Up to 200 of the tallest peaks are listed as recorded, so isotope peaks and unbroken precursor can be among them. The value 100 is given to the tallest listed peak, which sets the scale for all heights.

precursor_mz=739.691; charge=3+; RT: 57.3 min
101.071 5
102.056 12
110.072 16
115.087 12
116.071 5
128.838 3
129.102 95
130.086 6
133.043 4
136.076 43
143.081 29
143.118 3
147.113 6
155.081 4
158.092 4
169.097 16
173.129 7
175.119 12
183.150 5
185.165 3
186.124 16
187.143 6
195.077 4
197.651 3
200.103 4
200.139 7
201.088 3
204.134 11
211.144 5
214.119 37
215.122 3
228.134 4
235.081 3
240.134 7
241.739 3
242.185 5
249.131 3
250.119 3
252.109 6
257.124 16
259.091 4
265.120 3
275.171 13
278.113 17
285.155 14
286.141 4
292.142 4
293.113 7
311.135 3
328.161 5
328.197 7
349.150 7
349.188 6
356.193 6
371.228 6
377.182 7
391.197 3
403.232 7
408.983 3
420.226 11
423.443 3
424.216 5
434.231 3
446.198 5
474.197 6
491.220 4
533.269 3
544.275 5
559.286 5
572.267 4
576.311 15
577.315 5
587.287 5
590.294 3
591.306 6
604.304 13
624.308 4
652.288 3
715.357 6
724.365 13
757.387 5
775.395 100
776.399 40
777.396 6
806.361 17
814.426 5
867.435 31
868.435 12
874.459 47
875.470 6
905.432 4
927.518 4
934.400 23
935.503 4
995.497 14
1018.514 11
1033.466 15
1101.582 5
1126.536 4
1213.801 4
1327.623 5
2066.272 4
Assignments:
| m/z | ion |
|---|---|
| 175.119 | y1+ |
| 576.311 | y6+ |
| 867.435 | y8+ |
| 434.231 | y8++ |
| 995.497 | y10+ |
| 1126.536 | y11+ |
| 242.185 | b2+ |
| 371.228 | b3+ |
| 158.092 | y1-NH3+ |
| 559.286 | y6-NH3+ |
| 377.182 | y7-NH3++ |
| 102.056 | imm. E |
| 110.072 | imm. H |
| 136.076 | imm. Y |
| 577.315 | y6+ isotope |
| 868.435 | y8+ isotope |
Candidates, best first:
1. IKEEYEVAEMGAPH(+57.02)GSASVR (confidence 40%)
2. anything else (confidence 60%)
Measured neutral mass: 2216.051 Da

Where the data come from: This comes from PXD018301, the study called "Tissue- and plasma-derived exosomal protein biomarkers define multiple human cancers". The study's record names Homo sapiens and Mus musculus. Sample details: strain: Pan02 (pancreatic cancer cell line); material: exosomes from cell culture supernatant; extract: sequential ultracentrifugation, tryptic digest. Proteins were proteolysed with trypsin. Peptide fragmentation: HCD.